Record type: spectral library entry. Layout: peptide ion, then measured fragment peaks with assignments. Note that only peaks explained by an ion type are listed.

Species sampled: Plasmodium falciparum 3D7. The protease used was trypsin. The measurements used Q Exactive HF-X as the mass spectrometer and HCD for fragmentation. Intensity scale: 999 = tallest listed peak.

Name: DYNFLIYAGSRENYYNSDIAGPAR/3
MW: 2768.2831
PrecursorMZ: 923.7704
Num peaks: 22
251.103 518 a2
262.120 125 int NF
278.114 118 int YN
279.097 309 b2
375.204 164 int NFL
393.142 622 b3
400.230 194 y4
471.267 215 y5
512.216 189 a4
540.213 470 b4
584.352 442 y6
653.294 257 b5
699.382 129 y7
786.414 127 y8
885.417 387 y16^2
900.447 200 y9
920.935 407 y17^2
1002.469 999 y18^2
1059.010 806 y19^2
1115.550 592 y20^2
1189.072 196 y21^2
1543.717 87 b13
Match probability: 99%